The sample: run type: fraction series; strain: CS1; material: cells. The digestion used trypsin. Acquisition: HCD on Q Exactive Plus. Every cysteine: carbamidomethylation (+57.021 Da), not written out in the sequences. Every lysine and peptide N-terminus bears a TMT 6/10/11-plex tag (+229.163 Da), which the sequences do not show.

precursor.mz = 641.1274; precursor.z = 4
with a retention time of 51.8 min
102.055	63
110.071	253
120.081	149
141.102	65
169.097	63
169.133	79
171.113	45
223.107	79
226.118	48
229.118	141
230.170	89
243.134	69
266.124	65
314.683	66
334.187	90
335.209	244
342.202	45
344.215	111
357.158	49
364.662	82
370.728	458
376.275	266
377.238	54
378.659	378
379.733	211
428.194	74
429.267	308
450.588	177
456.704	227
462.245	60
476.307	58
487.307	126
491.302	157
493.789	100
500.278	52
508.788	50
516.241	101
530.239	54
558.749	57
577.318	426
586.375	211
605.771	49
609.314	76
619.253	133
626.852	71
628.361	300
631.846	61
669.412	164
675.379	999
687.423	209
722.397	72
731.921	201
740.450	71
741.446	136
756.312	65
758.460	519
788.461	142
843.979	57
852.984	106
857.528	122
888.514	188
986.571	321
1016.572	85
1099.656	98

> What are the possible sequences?
SLGVTAVELLPVHQFIHDK [99%]

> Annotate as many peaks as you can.
E immonium = 102.06 | H immonium = 110.07 | F immonium = 120.08 | int(LG) = 171.11 | int(VE) = 229.12 | cleaved tag = 230.17 | int(EL) = 243.13 | int(HQ) = 266.12 | y(3)++ = 314.68 | int(PVH) = 334.19 | int(VEL) = 342.20 | y(1)+ = 376.28 | y(9)+++ = 450.59 | int(PVHQ) = 462.25 | b(3)+ = 487.31 | y(2)+ = 491.30 | y(6)-NH3++ = 500.28 | y(6)++ = 508.79 | y(7)++ = 577.32 | b(4)+ = 586.38 | int(PVHQF) = 609.31 | y(8)++ = 626.85 | y(3)+ = 628.36 | b(5)-H2O+ = 669.41 | y(9)++ = 675.38 | b(5)+ = 687.42 | int(PVHQFI) = 722.40 | y(10)++ = 731.92 | b(6)-H2O+ = 740.45 | y(4)+ = 741.45 | b(6)+ = 758.46 | y(11)++ = 788.46 | y(12)-H2O++ = 843.98 | y(12)++ = 852.98 | b(7)+ = 857.53 | y(5)+ = 888.51 | b(8)+ = 986.57 | y(6)+ = 1016.57 | b(9)+ = 1099.66